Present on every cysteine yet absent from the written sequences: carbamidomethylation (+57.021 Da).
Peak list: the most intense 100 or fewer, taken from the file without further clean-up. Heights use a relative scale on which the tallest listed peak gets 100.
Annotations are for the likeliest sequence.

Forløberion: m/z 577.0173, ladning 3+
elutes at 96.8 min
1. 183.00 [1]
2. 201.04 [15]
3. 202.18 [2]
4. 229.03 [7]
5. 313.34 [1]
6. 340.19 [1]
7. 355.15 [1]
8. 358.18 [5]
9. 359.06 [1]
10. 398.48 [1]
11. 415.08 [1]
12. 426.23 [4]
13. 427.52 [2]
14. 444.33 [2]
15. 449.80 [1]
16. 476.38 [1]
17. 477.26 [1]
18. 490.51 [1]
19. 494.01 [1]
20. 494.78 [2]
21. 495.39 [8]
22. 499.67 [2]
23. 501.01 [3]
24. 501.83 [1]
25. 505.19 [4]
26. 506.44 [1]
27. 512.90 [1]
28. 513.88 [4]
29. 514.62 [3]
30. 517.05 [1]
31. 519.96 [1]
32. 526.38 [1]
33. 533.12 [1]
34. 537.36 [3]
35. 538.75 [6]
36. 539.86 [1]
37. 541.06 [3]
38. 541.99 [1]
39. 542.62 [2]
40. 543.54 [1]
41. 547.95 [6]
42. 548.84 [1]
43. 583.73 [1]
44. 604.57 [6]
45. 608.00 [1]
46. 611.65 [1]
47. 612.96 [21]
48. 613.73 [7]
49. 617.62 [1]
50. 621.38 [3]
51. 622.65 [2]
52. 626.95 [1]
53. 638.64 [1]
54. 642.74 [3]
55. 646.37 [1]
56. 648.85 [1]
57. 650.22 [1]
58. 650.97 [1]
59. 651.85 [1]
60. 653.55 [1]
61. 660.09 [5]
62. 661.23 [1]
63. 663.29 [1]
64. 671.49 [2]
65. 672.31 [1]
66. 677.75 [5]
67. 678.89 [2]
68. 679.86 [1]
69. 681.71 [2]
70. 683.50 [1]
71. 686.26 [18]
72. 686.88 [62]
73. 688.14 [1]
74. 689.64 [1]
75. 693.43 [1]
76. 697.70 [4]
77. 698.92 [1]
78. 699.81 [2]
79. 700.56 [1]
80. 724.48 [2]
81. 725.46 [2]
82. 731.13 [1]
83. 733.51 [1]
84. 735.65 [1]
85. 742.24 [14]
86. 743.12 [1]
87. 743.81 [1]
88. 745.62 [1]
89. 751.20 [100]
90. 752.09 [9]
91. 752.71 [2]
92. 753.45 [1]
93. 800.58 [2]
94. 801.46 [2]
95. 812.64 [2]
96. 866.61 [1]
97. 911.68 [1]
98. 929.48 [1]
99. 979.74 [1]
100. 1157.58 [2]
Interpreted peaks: 201.04 [a2], 229.03 [b2], 358.18 [b3], 359.06 [b3 iso1], 426.23 [y4-H2O], 444.33 [y4], 495.39 [y13-NH3+++ or y13-H2O+++], 501.01 [y13+++], 505.19 [b4], 513.88 [y9++], 538.75 [y14+++], 612.96 [y11++], 686.88 [y12++], 725.46 [y7-NH3], 742.24 [y7 or y13-H2O++], 751.20 [y13++], 1157.58 [b10]
Ranking:
1. DLEFVVQRAVKLAIK | high
Formula: C80H137N21O21
Monoisotopic mass: 1728.0298 Da
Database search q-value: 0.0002
From protein: Cell division cycle protein 48 (cdc48, Q9P3A7)
Protein positions: 705-719
Observed mass: 1728.030 Da

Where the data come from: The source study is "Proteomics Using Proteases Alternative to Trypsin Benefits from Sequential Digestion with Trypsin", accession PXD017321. This one is from Schizosaccharomyces pombe OY26. Conditions of this sample: strain: oy26; material: whole cell lysate; extract: in-gel digest with AspN. Protease used: Asp-N. Run on LTQ Orbitrap Elite, fragmented with CID. Fragments were measured at unit resolution, so match them within 0.5 m/z.